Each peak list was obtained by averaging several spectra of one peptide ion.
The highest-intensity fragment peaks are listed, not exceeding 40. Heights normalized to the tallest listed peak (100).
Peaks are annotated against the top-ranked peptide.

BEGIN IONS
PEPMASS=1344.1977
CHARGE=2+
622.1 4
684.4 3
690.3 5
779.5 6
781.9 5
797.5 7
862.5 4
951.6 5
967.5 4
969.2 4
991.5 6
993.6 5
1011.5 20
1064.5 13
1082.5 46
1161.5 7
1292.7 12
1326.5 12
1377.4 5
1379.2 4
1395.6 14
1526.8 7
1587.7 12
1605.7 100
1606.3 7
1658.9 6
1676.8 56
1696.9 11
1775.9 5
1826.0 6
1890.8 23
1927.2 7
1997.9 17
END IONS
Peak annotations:
690.3 y(7)
862.5 y(9) +TA
991.5 y(10) +E
1161.5 y(12) +GI
1395.6 y(14) +SM[+15.9949]
1605.7 y(16) +PL
1676.8 y(17) +A
1775.9 y(18) +V
1890.8 y(19) +D
684.4 b(6)
797.5 b(7) +L
1011.5 b(9) +DV
1082.5 b(10) +A
1292.7 b(12) +PL
1526.8 b(14) +SM[+15.9949]
1696.9 b(16) +GI
1826.0 b(17) +E
1997.9 b(19) +TA
1587.7 y(16)-H2O
1658.9 y(17)-H2O
779.5 b(7)-H2O
993.6 b(9)-H2O
1064.5 b(10)-H2O
Peptide: TQDLLLLDVAPLSM[+15.9949]GIETAGGVM[+15.9949]TPL [0.90]
Modified residues: oxidation on M14 and oxidation on M23; Chemical formula: C117H199N27O40S2; Explained intensity: 87%; Organism: Schizosaccharomyces pombe; Order not shown by the fragments: T1-L6, P11-L12, S13-M14, G15-I16, T18-A19, G20-L26

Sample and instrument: The biological material was derived from Schizosaccharomyces pombe. Acquired with CID fragmentation. Fragment m/z values are accurate only to about 0.5.